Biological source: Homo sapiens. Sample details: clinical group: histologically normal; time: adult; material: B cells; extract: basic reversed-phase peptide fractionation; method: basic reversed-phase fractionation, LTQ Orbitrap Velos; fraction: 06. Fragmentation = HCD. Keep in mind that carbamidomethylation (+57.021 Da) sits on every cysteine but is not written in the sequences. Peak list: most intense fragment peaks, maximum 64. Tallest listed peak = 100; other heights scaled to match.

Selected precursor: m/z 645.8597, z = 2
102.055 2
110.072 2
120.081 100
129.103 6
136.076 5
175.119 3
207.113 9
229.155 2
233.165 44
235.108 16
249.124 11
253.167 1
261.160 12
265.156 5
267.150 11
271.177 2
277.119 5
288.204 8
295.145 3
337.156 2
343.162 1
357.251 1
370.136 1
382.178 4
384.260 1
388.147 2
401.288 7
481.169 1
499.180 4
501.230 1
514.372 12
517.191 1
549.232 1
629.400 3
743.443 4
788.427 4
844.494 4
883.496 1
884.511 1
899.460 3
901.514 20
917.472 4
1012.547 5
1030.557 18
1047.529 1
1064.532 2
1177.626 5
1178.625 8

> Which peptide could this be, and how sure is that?
1. IFEGTNDILRL, 99%

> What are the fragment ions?
Imm-E 102.055
Imm-F 120.081
a2 233.165
int. FE-CO 249.124
b2 261.160
y2-NH3 271.177
int. FE 277.119
y2 288.204
int. NDI 343.162
y3-NH3 384.260
int. GTND 388.147
y3 401.288
y4 514.372
y5 629.400
y6 743.443
y7 844.494
y8-H2O 883.496
y8 901.514
y9-H2O 1012.547
y9 1030.557
y10 1177.626

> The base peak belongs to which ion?
The peak at m/z 120.081 belongs to Imm-F, i.e. the immonium ion of phenylalanine.